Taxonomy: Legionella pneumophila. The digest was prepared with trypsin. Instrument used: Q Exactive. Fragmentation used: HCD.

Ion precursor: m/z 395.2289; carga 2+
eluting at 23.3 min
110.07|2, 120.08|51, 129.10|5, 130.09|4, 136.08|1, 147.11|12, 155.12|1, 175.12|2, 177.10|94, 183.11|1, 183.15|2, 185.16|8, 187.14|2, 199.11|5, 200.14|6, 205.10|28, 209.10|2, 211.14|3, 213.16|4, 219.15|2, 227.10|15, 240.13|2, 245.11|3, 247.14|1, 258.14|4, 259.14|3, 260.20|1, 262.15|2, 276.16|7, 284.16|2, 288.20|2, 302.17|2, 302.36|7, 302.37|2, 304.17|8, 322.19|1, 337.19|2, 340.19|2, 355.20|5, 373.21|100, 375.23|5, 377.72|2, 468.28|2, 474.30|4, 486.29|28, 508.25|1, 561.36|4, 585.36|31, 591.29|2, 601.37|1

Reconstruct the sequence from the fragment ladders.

Charge 2+ and m/z 395.2289 put the neutral mass of the precursor at 788.443 Da.

y ions read from the C-terminal end; the starting point is water plus a proton (19.018):
y1 147.11: +128.09 = K
y2 276.16: +129.05 = E
y3 373.21: +97.05 = P
y4 486.29: +113.08 = L/I
y5 585.36: +99.07 = V
From the final y ion to the full peptide (MH+): 204.09 = a gap (could be F + G, in either order)

Beginning at a proton (1.007), read the b ions from the N-terminus:
b2 205.10: +204.09 = a gap (could be F + G, in either order)
b3 304.17: +99.07 = V

So far the sequence reads <gap 204.09>VLPEK, with masses in place of the unread parts. I and L are not distinguished.

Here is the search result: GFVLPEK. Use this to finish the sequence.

The gap of 204.09 is GF, calculated 204.090.
Peptide mass: 788.443 Da (calculated).

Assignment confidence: 99%
Interpreted peaks: [(120.08, "imm(F)"), (129.10, "y1-H2O"), (130.09, "y1-NH3"), (147.11, "y1"), (177.10, "a2"), (183.15, "int. LP-CO"), (185.16, "int. VL-CO"), (199.11, "int. PE-CO"), (205.10, "b2"), (211.14, "int. LP"), (213.16, "int. VL"), (219.15, "int. FV-CO"), (227.10, "int. PE"), (247.14, "int. FV"), (258.14, "y2-H2O"), (276.16, "y2"), (304.17, "b3"), (340.19, "int. LPE"), (355.20, "y3-H2O"), (373.21, "y3"), (468.28, "y4-H2O"), (486.29, "y4"), (585.36, "y5")]